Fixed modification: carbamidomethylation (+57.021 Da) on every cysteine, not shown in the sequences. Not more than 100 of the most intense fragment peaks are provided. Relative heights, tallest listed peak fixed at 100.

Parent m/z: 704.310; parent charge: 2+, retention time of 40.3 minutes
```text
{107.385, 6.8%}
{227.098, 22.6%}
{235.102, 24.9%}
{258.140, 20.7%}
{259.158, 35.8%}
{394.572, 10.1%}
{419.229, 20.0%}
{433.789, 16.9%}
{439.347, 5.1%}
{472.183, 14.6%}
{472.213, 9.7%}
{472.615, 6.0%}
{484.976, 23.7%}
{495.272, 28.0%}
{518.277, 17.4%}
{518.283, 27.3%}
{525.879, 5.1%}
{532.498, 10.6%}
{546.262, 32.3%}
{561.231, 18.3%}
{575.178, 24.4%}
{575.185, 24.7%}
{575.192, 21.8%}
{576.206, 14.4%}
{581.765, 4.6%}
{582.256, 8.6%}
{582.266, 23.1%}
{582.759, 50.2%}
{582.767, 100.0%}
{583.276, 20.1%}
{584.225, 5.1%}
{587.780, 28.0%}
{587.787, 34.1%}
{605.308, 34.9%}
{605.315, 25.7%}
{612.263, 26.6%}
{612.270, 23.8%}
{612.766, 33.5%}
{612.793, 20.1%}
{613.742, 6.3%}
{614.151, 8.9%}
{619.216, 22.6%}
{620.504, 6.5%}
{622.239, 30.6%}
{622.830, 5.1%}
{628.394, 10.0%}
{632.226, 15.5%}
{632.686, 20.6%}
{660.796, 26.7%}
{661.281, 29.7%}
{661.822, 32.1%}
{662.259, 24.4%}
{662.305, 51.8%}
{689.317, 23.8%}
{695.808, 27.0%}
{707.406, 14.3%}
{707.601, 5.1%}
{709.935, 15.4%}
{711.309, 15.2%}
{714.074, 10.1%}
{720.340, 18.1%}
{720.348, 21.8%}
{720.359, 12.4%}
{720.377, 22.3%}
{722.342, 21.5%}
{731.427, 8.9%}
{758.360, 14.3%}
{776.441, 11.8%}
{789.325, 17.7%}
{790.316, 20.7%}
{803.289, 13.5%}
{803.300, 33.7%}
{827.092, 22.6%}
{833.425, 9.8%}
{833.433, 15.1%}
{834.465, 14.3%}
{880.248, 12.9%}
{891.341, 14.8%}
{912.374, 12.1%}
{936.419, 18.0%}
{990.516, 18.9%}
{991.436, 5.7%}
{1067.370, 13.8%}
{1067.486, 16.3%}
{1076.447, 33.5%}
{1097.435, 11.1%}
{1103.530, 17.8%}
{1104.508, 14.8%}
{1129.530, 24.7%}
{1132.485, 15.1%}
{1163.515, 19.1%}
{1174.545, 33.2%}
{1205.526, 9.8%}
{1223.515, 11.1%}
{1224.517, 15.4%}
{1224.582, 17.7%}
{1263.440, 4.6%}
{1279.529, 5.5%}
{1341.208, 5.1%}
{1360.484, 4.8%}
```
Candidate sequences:
1. SPFY(+79.97)LDSLEEK (99%)
Monoisotopic mass: 1406.6007 Da | Matched intensity: 18% | Bond coverage: 7 of 10 | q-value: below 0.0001 | Protein's organism: Homo sapiens | Neutral mass: 1406.605 Da | Stretches of unproven order: L8-K11
Marked peaks:
518.283,y4
605.315,y5
720.340,y6
833.425,y7
1076.447,y8
1223.515,y9
612.263,y9^2
660.796,y10^2
575.192,b4
803.300,b6
258.140,y2-18
1205.526,y9-18
695.808,p-17^2
612.766,y9^2 iso1
1224.517,y9 iso1

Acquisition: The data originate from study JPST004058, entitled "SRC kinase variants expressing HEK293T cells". Origin (species): Homo sapiens. Recorded for this sample: strain: HEK293T; material: cell lysate; extract: TiO2 phosphopeptide enrichment. Digestion was done with trypsin.